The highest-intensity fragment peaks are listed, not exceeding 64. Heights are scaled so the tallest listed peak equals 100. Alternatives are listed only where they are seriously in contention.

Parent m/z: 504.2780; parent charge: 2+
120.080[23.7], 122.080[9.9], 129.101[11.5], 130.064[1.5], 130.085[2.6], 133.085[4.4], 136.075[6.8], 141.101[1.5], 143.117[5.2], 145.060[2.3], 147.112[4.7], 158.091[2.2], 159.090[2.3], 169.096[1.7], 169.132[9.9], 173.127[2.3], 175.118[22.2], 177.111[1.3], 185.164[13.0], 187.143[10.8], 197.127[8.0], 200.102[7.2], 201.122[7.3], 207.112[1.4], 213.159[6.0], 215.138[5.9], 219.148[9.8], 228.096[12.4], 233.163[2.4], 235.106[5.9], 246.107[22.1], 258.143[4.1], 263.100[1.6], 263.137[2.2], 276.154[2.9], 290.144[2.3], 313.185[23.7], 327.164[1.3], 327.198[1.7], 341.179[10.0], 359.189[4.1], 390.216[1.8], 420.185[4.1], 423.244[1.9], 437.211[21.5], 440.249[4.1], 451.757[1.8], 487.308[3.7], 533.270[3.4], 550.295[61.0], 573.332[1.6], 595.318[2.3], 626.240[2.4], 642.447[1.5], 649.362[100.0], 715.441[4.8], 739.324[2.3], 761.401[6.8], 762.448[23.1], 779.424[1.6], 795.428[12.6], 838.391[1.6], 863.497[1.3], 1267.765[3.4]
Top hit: SGTIVLFDR
Confidence: 99%
Lower-ranked matches: n/a
PTMs: none; Chemical formula: C45H74N12O14; Calculated monoisotopic mass: 1006.5447 Da; Matched intensity: 68%; Bond coverage: 7 of 8; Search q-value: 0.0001; Precursor neutral mass: 1006.541 Da
Identified fragments:
120.080[23.7] [Imm-F], 122.080[9.9] [?], 129.101[11.5] [?], 130.064[1.5] [?], 130.085[2.6] [?], 133.085[4.4] [?], 136.075[6.8] [?], 141.101[1.5] [?], 143.117[5.2] [?], 145.060[2.3] [b2], 147.112[4.7] [?], 158.091[2.2] [y1-NH3], 159.090[2.3] [?], 169.096[1.7] [?], 169.132[9.9] [?], 173.127[2.3] [?], 175.118[22.2] [y1], 177.111[1.3] [?], 185.164[13.0] [int IV-CO], 187.143[10.8] [int TI-CO], 197.127[8.0] [int TI-H2O], 200.102[7.2] [?], 201.122[7.3] [?], 207.112[1.4] [?], 213.159[6.0] [int IV], 215.138[5.9] [int TI], 219.148[9.8] [?], 228.096[12.4] [b3-H2O], 233.163[2.4] [?], 235.106[5.9] [int FD-CO], 246.107[22.1] [b3], 258.143[4.1] [?], 263.100[1.6] [int FD], 263.137[2.2] [?], 276.154[2.9] [?], 290.144[2.3] [y2], 313.185[23.7] [?], 327.164[1.3] [?], 327.198[1.7] [?], 341.179[10.0] [b4-H2O], 359.189[4.1] [b4], 390.216[1.8] [?], 420.185[4.1] [y3-NH3], 423.244[1.9] [y7-H2O++], 437.211[21.5] [y3], 440.249[4.1] [b5-H2O], 451.757[1.8] [y8-H2O++], 487.308[3.7] [?], 533.270[3.4] [y4-NH3], 550.295[61.0] [y4], 573.332[1.6] [?], 595.318[2.3] [?], 626.240[2.4] [?], 642.447[1.5] [?], 649.362[100.0] [y5], 715.441[4.8] [?], 739.324[2.3] [?], 761.401[6.8] [?], 762.448[23.1] [y6], 779.424[1.6] [?], 795.428[12.6] [?], 838.391[1.6] [?], 863.497[1.3] [y7], 1267.765[3.4] [?]

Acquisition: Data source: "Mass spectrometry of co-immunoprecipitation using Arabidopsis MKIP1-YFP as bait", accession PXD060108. The sample was sourced from Arabidopsis thaliana. Experimental condition: strain: Col-0; extract: anti-YFP co-immunoprecipitate. Digested with trypsin. Instrument | Q Exactive. Fragments with a clear isotope pattern were recalculated as singly charged ions.